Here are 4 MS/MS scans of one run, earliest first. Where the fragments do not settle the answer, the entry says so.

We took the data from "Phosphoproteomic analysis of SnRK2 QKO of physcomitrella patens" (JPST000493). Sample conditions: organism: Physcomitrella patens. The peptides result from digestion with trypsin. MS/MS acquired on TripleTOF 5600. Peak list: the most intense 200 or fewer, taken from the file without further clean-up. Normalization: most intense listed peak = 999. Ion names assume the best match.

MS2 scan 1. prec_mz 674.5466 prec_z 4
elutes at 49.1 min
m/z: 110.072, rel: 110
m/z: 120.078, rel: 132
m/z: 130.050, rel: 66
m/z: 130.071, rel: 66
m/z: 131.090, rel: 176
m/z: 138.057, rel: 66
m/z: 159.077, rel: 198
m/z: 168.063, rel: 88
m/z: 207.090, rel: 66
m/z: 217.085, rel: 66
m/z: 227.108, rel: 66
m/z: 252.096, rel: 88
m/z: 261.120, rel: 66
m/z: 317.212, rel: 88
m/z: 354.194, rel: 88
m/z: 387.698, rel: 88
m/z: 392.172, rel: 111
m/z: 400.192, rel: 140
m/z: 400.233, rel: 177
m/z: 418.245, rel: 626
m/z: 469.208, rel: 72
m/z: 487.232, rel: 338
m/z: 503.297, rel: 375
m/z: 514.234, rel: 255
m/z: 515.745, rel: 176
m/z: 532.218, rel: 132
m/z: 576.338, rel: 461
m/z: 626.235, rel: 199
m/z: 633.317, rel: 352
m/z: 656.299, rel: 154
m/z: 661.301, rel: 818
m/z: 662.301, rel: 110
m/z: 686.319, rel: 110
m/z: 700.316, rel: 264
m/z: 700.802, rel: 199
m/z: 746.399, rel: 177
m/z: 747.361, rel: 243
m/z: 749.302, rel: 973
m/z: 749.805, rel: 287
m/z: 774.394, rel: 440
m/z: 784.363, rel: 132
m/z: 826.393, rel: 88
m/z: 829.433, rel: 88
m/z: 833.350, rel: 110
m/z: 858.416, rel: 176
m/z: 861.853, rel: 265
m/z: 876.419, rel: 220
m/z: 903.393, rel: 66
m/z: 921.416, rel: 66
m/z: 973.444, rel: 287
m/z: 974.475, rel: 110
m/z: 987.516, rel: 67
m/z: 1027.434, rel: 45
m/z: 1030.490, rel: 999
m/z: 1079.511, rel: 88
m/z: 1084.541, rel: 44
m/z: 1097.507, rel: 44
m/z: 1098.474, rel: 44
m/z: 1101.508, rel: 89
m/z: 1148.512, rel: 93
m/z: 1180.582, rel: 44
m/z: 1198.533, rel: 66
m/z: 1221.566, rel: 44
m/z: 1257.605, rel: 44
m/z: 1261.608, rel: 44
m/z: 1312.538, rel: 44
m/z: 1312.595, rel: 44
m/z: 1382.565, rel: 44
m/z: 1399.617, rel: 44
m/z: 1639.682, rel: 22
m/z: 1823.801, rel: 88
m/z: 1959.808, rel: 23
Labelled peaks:
mz,ion
110.072,H immonium
120.078,F immonium
159.077,int(AS)
317.212,y3
387.698,b8(2+)
400.192,b4
487.232,y8(2+)
503.297,y4
514.234,b6
515.745,y9(2+)
532.218,b15(3+)
661.301,b7
662.301,b7 13C
700.316,b14-H3PO4(2+)
747.361,y6
749.302,b14(2+)
749.805,b14(2+) 13C
774.394,b8
784.363,b16-H3PO4(2+)
833.350,b16(2+)
858.416,y7-H2O
861.853,b17(2+)
876.419,y7
903.393,b9-H2O
921.416,b9
973.444,y8
1030.490,y9
1101.508,y10
1148.512,y21(2+)
1180.582,y11-H2O
1312.595,y12
1399.617,b14-H3PO4
1823.801,y17-H3PO4
Suggested sequence: RGADGGFIM(ox)S(ph)ASHNPAGPEEDWGIK - 0.65 / RGADGGFIM(ox)SAS(ph)HNPAGPEEDWGIK - 0.30

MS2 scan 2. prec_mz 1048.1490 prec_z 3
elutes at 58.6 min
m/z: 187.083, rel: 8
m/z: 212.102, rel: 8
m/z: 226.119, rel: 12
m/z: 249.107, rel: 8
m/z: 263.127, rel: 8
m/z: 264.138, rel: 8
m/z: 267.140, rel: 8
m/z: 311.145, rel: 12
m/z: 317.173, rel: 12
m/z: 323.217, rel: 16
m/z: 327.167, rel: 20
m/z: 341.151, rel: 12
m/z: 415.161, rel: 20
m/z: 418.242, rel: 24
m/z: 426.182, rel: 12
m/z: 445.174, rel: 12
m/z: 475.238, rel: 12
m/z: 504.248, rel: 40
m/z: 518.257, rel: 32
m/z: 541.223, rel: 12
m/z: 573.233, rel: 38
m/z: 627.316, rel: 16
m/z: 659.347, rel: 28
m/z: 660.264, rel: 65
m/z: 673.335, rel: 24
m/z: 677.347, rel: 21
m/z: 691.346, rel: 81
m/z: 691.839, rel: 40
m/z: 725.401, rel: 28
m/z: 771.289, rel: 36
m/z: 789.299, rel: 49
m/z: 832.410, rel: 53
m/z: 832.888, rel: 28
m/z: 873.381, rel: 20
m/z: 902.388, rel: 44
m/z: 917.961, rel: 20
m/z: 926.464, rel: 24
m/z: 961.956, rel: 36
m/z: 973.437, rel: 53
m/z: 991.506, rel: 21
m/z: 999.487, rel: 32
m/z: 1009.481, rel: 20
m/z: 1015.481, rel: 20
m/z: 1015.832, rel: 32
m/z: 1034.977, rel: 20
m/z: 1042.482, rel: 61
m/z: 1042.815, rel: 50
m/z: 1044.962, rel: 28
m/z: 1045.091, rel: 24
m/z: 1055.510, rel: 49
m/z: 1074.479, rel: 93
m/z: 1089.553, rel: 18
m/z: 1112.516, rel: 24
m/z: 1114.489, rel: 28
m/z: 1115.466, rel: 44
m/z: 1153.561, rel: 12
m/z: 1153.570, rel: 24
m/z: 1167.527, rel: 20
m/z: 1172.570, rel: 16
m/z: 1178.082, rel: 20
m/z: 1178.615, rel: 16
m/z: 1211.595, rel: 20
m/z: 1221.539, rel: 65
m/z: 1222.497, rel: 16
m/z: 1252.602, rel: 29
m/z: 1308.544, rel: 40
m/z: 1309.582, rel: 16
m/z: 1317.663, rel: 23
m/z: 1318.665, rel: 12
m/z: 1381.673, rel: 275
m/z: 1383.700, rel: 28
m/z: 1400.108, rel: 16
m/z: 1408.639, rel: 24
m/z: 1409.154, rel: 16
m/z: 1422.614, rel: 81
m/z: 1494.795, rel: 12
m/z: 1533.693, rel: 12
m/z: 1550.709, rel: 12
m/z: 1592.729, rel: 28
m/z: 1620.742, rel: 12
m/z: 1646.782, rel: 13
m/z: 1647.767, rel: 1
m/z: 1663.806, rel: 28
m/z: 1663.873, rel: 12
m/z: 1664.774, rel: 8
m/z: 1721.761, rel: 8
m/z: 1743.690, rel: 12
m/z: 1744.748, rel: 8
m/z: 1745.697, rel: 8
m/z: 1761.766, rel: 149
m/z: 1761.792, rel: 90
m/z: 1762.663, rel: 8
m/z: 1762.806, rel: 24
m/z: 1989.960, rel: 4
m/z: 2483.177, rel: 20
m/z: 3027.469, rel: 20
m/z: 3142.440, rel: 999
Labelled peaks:
mz,ion
327.167,b3
415.161,y3
504.248,b5-NH3
573.233,y5
660.264,y6
691.346,b12(2+)
771.289,y7-H2O
789.299,y7
832.410,y16-H3PO4(2+)
902.388,y8
973.437,y9
1015.481,prec-H3PO4(3+)
1034.977,b18(2+)
1042.482,prec-NH3(3+)
1042.815,prec-NH3(3+) 13C
1074.479,y10
1089.553,b10-CH4SO
1112.516,b20-NH3(2+)
1153.561,b10
1221.539,y11
1252.602,b11
1317.663,b12-CH4SO
1318.665,b12-CH4SO 13C
1381.673,b12
1400.108,y25-NH3(2+)
1408.639,y25(2+)
1422.614,y13
1663.806,y16-H3PO4
1744.748,y16-NH3
1761.766,y16
2483.177,b22
3142.440,prec
Suggested sequence: TPQPPKLEDM(ox)VEPNQNSFTALESGTS(ph)TK - 0.55 / TPQPPKLEDM(ox)VEPNQNSFTALESGTST(ph)K - 0.30 / something else - 0.15

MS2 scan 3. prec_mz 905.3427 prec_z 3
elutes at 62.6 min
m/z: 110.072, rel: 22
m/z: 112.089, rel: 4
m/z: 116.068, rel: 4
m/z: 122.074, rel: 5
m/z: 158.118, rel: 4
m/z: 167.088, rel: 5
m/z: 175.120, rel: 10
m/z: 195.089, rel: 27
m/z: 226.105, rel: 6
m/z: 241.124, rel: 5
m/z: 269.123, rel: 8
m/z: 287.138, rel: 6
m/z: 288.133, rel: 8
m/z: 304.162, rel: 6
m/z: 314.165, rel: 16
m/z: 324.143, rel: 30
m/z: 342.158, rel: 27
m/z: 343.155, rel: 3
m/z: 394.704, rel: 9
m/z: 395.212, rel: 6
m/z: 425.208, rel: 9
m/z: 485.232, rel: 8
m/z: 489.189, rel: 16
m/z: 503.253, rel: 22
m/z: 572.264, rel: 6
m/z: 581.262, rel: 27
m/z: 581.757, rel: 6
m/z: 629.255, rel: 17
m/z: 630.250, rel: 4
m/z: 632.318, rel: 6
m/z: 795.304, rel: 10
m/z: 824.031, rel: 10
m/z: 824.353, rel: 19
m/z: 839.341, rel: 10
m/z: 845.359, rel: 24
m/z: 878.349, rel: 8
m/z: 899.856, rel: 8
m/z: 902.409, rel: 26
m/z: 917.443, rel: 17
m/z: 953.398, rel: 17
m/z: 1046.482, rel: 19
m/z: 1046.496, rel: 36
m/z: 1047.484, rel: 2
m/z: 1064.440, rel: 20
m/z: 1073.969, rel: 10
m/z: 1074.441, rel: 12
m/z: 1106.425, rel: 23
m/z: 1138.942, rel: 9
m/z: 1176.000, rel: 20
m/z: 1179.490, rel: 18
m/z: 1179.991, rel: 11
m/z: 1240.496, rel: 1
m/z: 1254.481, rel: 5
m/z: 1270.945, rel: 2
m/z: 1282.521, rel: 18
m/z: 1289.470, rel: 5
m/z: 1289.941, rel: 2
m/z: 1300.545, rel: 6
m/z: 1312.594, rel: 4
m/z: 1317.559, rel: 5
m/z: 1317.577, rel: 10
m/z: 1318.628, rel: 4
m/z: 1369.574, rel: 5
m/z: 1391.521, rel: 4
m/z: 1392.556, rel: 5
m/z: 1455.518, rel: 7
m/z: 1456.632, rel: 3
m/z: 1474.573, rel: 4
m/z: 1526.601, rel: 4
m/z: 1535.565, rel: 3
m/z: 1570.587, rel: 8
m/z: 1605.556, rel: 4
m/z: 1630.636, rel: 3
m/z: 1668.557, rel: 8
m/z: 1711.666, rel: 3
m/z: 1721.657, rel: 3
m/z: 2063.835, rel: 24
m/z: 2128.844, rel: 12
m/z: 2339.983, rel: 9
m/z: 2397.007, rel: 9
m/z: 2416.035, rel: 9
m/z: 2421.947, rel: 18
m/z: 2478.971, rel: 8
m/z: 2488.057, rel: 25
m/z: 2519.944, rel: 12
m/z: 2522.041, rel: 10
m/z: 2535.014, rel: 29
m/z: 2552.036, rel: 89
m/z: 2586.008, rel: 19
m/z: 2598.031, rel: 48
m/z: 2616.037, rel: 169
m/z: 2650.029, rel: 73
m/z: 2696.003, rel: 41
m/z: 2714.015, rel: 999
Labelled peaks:
mz,ion
110.072,H immonium
175.120,y1
195.089,b2
287.138,y2-NH3
304.162,y2
314.165,a3
324.143,b3-H2O
342.158,b3
394.704,y7(2+)
489.189,b4
503.253,y5
572.264,y10-H2O(2+)
581.262,y10(2+)
629.255,b6-CH4SO
795.304,y14(2+)
917.443,y8
1046.482,y9
1047.484,y9 13C
1064.440,y22-H3PO4(2+)
1317.577,y12-H3PO4
1455.518,b16-H3PO4
1570.587,b17-H3PO4
1668.557,b17
2421.947,y24-H3PO4
2478.971,y25-H3PO4
2519.944,y24
2714.015,prec
Suggested sequence: HGFM(ox)GM(ox)GGGSSSSSSS(ph)DEEREGAAER - 0.35 / HGFM(ox)GM(ox)GGGSSSSSS(ph)SDEEREGAAER - 0.25 / HGFM(ox)GM(ox)GGGSSSSS(ph)SSDEEREGAAER - 0.10 / HGFM(ox)GM(ox)GGGSSSS(ph)SSSDEEREGAAER - 0.10 / something else - 0.20

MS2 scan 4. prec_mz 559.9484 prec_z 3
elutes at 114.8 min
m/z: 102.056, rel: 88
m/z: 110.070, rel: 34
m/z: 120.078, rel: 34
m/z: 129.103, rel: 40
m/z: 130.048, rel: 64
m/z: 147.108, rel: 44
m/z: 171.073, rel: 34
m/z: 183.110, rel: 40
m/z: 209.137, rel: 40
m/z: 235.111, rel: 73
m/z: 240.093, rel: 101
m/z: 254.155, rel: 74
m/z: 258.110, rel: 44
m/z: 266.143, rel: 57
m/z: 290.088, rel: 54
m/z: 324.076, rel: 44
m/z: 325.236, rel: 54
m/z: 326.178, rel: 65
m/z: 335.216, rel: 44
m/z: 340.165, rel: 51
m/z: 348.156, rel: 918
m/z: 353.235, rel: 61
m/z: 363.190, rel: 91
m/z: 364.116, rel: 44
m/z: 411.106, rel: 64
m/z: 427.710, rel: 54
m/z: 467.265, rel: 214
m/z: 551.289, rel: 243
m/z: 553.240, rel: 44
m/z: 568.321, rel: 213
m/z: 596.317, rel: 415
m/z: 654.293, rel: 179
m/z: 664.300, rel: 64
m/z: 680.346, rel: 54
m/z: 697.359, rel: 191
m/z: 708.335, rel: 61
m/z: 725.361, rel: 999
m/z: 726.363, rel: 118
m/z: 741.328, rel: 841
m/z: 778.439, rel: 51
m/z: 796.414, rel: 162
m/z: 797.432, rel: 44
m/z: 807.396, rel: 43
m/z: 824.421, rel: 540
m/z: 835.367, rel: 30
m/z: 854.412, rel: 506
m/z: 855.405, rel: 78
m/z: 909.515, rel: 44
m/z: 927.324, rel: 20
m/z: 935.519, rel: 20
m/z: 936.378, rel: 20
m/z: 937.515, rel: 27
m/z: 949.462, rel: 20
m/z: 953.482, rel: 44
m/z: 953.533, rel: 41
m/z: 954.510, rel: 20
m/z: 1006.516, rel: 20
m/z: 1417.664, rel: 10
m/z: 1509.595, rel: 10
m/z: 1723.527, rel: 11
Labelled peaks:
mz,ion
102.056,E immonium
120.078,F immonium
129.103,y1-H2O
183.110,b2-H3PO4
348.156,int(AFE)
363.190,y6(2+)
708.335,y6-NH3
725.361,b6
726.363,b6 13C
807.396,y7-NH3
824.421,y7
854.412,b7
953.482,b8
1006.516,b9-H2O
Suggested sequence: IS(ph)ILAFEVANT(ph)IVK - 0.70 / something else - 0.30